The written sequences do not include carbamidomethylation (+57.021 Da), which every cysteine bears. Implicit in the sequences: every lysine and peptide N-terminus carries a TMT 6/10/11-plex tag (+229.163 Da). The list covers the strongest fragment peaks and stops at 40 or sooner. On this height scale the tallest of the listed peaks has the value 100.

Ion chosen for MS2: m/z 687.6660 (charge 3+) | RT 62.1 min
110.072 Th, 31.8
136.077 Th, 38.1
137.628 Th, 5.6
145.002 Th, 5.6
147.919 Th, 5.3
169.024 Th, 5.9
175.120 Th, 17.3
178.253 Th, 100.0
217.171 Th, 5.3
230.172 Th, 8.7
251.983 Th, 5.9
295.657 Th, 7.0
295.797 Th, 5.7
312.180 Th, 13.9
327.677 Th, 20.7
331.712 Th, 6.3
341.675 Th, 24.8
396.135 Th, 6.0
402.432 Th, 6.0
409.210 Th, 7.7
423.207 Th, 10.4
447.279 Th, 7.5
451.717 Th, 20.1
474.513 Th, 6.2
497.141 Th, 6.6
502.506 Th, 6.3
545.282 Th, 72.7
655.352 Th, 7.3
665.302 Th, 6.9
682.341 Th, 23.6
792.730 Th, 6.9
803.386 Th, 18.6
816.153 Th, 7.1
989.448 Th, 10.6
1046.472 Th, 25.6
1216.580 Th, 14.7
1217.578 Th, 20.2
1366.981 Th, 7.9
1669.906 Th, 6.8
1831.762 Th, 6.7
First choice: AEDHYGLGGESFQEHR, 0.99
Theoretical neutral mass: 2059.9551 Da
Precursor mass error: +10.2 ppm
Share of listed intensity explained: 57%
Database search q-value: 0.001
Organism: Desulfitobacterium hafniense
Order taken from the database: A1-D3, G9-E10, S11-E14
Peak assignments:
545.28 b3
136.08 Imm-Y
110.07 Imm-H
1046.47 y9
341.68 b4++
682.34 b4
1217.58 y11 isotope
451.72 b6++
803.39 y6
175.12 y1
1216.58 y11
312.18 y2
989.45 y8
423.21 b5++
230.17 tag ion

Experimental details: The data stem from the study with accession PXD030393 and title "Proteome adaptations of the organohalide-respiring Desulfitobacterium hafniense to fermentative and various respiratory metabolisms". Sample source (organism): Desulfitobacterium hafniense DCB-2. Recorded for this sample: strain: DCB-2; material: cells; extract: OFF-Gel peptide fraction; fraction: 03. Enzyme: trypsin. Tandem mass spectra were obtained on Orbitrap Fusion Lumos by means of HCD fragmentation.